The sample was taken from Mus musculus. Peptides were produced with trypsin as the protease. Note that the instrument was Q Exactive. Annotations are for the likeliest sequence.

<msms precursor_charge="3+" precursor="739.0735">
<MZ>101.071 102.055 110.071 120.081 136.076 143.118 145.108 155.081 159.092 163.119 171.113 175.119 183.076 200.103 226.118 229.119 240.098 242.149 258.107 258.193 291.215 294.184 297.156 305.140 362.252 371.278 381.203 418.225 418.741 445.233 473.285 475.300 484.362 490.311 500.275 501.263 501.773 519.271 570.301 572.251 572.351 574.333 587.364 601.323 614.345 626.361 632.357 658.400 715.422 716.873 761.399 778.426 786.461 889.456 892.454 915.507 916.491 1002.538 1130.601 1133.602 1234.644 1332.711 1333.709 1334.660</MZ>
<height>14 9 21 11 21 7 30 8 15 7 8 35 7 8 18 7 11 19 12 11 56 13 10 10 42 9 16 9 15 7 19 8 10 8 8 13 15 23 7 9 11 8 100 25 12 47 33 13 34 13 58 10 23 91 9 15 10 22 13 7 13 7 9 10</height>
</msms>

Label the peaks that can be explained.
291.22 = y1+ +K[iTRAQ4plex]; 362.25 = y2+ +A; 490.31 = y3+ +Q; 587.36 = y4+ +P; 294.18 = y4++; 658.40 = y5+ +A; 715.42 = y6+ +G; 786.46 = y7+ +A; 915.51 = y8+ +E; 305.14 = b1+ +[iTRAQ4plex]-C[Carbamidomethyl]; 418.23 = b2+ +L; 519.27 = b3+ +T; 632.36 = b4+ +L; 761.40 = b5+ +E; 889.46 = b6+ +Q; 1002.54 = b7+ +L; 1130.60 = b8+ +Q; 473.29 = y3-NH3+; 501.26 = b3-H2O+; 614.35 = b4-H2O+; 143.12 = int(AV-CO); 171.11 = int(AV); 200.10 = int(QA); 226.12 = int(PQ); 229.12 = int(VE); 240.10 = int(EQ-H2O); 242.15 = int(QL); 258.11 = int(EQ); 297.16 = int(APQ); 101.07 = Q immonium; 102.06 = E immonium; 145.11 = tag ion

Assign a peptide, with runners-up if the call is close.
[iTRAQ4plex]-C[Carbamidomethyl]LTLEQLQAVEAGAPQAK[iTRAQ4plex] - 0.99

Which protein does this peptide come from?
U8 snoRNA-decapping enzyme (Nudt16l2, E9Q9G1), residues 115 to 132.

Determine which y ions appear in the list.
y1, y2, y3, y4, y5, y6, y7 and y8.

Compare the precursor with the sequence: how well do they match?
The expected m/z is 739.0713, making the error +2.9 ppm.